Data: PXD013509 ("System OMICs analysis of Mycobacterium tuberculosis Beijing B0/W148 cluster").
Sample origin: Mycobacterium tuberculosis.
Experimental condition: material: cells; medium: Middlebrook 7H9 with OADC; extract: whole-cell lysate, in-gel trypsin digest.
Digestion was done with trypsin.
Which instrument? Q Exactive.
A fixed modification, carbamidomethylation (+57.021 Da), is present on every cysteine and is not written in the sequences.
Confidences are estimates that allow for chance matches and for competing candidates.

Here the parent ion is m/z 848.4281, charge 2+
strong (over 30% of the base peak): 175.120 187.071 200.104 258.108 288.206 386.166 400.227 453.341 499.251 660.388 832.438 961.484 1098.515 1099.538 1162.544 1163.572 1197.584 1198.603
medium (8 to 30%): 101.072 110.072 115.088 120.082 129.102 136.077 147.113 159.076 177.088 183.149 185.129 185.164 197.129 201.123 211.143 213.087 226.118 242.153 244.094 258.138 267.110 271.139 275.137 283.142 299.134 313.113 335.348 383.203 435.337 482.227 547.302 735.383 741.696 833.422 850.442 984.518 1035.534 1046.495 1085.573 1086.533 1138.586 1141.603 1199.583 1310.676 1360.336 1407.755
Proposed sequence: DAAQIVHEGDIFPGAR
Est. probability: 99%
Calculated mass: 1694.8376 Da
Explained intensity: 56%
Bonds covered: 11 of 15
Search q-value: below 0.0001
Protein: tRNA (adenine(58)-N(1))-methyltransferase TrmI (trmI, P9WFZ1)
Taxon: Mycobacterium tuberculosis
Observed mass: 1694.842 Da
Stretches of unproven order: D1-A2, G9-D10, P13-A15
Marked peaks: 101.072 = Q immonium; 110.072 = H immonium; 120.082 = F immonium; 159.076 = a2; 175.120 = y1; 187.071 = b2; 200.104 = int AQ; 226.118 = int PGA; 258.108 = b3; 267.110 = int HE; 271.139 = int AAQ; 383.203 = y4-NH3; 386.166 = b4; 400.227 = y4; 482.227 = b5-NH3; 499.251 = b5; 547.302 = y5; 660.388 = y6; 735.383 = b7; 832.438 = y8; 961.484 = y9; 1098.515 = y10; 1197.584 = y11; 1310.676 = y12